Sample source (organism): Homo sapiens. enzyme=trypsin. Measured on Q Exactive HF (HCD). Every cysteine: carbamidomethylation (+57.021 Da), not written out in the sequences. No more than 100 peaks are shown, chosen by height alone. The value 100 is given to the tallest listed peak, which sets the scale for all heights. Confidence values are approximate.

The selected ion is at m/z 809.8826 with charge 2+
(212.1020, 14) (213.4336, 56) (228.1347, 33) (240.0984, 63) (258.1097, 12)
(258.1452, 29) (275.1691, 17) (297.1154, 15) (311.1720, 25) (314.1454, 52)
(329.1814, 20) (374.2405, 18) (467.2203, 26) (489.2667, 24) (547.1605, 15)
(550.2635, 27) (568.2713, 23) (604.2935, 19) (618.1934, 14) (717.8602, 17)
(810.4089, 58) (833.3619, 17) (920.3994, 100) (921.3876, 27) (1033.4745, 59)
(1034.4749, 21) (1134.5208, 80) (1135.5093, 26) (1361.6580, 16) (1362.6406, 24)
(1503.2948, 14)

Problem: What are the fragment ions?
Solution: y2 +QK at 275.1691; y3 +V at 374.2405; y4 +D at 489.2667; y5 +D at 604.2935; y7 +ND at 833.3619; y8 +S at 920.3994; y9 +I at 1033.4745; y10 +T at 1134.5208; y12 +GK[Acetyl] at 1361.6580; b2 +EQ at 258.1097; y2-17 at 258.1452; b2-18 at 240.0984; b3-18 at 297.1154; b4-18 at 467.2203; b5-18 at 568.2713; internal GK[Acetyl] at 228.1347; internal GK[Acetyl]T-18 at 311.1720; internal GK[Acetyl]T at 329.1814; y9+i at 1034.4749

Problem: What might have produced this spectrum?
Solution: EQGK[Acetyl]TISNDDDVQK - 99%

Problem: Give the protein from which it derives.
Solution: Nuclear receptor coactivator 3 (NCOA3, Q9Y6Q9), residues 84 to 97.

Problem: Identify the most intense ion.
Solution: The signal at m/z 920.3994 corresponds to y8, namely the last 8 residues (SNDDDVQK), charge 1+.

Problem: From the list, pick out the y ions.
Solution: y2, y3, y4, y5, y7, y8, y9, y10 and y12.